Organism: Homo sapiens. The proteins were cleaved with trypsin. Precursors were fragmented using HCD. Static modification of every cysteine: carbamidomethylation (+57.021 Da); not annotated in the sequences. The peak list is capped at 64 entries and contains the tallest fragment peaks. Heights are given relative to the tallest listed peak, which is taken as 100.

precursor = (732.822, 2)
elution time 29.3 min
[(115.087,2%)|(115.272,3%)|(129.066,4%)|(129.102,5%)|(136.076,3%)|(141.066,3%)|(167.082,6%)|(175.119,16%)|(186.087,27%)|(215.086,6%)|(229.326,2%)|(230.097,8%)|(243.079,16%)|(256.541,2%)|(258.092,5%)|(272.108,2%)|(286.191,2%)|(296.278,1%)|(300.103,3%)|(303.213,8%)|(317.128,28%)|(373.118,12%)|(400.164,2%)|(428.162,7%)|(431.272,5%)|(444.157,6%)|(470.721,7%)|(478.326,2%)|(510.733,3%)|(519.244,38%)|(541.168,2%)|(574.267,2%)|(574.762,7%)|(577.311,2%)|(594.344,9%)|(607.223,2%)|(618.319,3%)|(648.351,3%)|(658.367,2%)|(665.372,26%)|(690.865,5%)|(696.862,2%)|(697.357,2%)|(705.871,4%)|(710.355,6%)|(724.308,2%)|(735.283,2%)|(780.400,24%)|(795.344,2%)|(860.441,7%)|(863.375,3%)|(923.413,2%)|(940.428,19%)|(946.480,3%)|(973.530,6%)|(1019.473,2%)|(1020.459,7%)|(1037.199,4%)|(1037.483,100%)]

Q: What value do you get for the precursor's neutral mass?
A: 1463.629 Da, the result of (m/z minus 1.00728) times 2.

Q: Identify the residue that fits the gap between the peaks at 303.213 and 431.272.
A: The two peaks differ by 128.059; this matches glutamine (Q), residue mass 128.059.

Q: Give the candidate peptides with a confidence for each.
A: [Gln->pyro-Glu]-QMGQPCDAYQKR (confident)

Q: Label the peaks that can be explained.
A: 175.119 y1, 303.213 y2, 431.272 y3, 665.372 y5, 780.400 y6, 940.428 y7, 470.721 y7(2+), 1037.483 y8, 519.244 y8(2+), 243.079 b2, 300.103 b3, 428.162 b4, 286.191 y2-NH3, 577.311 y4-NH3, 648.351 y5-NH3, 1019.473 y8-H2O, 1020.459 y8-NH3, 510.733 y8-NH3(2+), 574.267 y9-H2O(2+), 574.762 y9-NH3(2+), 215.086 a2, 272.108 a3, 400.164 a4, 724.308 parent-NH3(2+), 186.087 int GQ, 230.097 int PC-CO, 258.092 int PC, 317.128 int MGQ, 373.118 int PCD, 444.157 int PCDA, 136.076 Imm-Y

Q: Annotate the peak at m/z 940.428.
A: Ion: y7. m/z: 940.428. Corresponds to the last 7 residues (CDAYQKR), charge 1+.